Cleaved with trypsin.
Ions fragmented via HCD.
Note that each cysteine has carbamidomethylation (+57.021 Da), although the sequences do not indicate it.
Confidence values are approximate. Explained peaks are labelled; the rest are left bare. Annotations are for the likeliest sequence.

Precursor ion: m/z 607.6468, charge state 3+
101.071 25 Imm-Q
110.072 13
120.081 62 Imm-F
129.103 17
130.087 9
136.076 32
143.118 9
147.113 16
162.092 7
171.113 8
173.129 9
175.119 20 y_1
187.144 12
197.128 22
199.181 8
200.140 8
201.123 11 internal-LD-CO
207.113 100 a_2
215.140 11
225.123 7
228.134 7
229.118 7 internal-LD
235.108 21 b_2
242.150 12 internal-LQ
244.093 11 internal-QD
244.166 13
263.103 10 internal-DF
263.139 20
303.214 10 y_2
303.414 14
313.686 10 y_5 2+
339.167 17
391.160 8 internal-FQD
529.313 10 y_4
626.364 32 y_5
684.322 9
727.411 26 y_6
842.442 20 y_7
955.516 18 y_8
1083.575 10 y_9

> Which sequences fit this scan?
SFQDFLQLDTPPEKR
Est. probability: 0.99

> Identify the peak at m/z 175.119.
The peak at m/z 175.119 is y_1: the last residue (R), charge 1+.

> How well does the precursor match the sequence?
Using the theoretical m/z of 607.6441, one obtains an error of +4.4 ppm.